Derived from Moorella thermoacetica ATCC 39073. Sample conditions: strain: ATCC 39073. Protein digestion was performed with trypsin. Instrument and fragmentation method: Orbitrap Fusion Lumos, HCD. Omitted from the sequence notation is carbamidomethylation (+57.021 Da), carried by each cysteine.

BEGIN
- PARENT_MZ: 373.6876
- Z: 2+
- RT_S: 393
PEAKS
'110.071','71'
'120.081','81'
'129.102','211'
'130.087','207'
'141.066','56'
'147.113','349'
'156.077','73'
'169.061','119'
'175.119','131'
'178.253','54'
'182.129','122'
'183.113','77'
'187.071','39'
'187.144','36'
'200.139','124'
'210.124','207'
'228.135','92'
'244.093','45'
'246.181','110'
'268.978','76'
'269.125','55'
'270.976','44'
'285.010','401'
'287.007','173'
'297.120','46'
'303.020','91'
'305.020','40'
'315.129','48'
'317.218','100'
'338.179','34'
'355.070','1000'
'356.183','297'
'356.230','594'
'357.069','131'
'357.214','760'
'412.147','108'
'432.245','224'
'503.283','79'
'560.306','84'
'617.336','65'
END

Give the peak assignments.
147.113 y(1) | 432.245 y(4) | 129.102 y(1)-18 | 130.087 y(1)-17 | 169.061 b(2)-18 | 246.181 y(2) | 412.147 b(5)-18 | 317.218 y(3) | 560.306 y(6) | 503.283 y(5) | 315.129 b(4) | 297.120 b(4)-18 | 244.093 b(3) | 187.071 b(2)

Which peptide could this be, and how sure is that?
EGGADAVK
Estimated confidence: 99%

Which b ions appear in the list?
b2, b3 and b4.

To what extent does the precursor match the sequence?
Theoretical m/z 373.6876; mass error 0.0 ppm.